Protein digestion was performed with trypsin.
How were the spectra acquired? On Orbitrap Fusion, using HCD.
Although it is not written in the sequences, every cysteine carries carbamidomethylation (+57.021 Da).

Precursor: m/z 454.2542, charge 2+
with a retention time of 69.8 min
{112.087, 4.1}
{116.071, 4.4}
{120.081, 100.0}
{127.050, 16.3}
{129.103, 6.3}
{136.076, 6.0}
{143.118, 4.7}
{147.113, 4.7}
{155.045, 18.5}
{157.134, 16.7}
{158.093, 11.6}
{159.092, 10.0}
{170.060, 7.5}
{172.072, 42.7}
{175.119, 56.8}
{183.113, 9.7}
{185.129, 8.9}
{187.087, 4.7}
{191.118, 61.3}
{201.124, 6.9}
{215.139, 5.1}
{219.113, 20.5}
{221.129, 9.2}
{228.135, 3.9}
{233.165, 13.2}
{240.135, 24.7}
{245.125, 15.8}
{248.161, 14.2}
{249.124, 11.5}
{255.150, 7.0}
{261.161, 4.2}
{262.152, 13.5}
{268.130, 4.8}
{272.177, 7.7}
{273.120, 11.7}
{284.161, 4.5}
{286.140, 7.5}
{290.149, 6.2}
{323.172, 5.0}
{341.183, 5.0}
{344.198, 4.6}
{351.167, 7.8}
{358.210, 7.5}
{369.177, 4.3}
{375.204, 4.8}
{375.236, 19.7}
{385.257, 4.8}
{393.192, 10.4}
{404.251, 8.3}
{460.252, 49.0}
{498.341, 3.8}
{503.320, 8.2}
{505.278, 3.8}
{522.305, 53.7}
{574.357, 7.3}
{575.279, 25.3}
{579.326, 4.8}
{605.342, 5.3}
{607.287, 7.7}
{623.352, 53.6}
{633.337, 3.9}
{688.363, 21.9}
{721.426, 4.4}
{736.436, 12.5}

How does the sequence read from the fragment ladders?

Taking the precursor at m/z 454.2542 with its charge of 2+, we get a neutral mass of 906.494 Da.

y series, reading in from the C-terminus, initial value water plus a proton (19.018):
y1 175.119: +156.101 = R
y2 262.152: +87.033 = S
y3 375.236: +113.084 = L/I
y4 522.305: +147.069 = F
y5 623.352: +101.047 = T
y6 736.436: +113.084 = L/I
Delta (MH+ - last y): 171.07 = possibly G + N (order not shown)

These steps get as far as [171.07 Da]LTFLSR, leaving the gaps open. Read L as L or I.

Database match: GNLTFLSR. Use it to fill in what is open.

171.07: GN, 171.064 by calculation
The peptide's calculated mass is 906.492 Da.

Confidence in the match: very high
Interpreted peaks:
Imm-R-17	112.09
Imm-F	120.08
b2-17	155.05
y1-17	158.09
b2	172.07
y1	175.12
internal LS-18	183.11
internal LS	201.12
internal LT	215.14
internal TF-28	221.13
internal NL	228.14
internal FL-28	233.17
y2-17	245.13
internal TF	249.12
internal FL	261.16
y2	262.15
b3-17	268.13
y3-17	358.21
b4-17	369.18
y3	375.24
y4-17	505.28
y4	522.31
y5-18	605.34
y5	623.35
y6	736.44
Further peaks fit a co-eluting peptide: LAFAVGVTK (2+, m/z 453.28): y1 147.11, b2 185.13, y2 248.16, y4 404.25, y5 503.32, y6 574.36, y7 721.43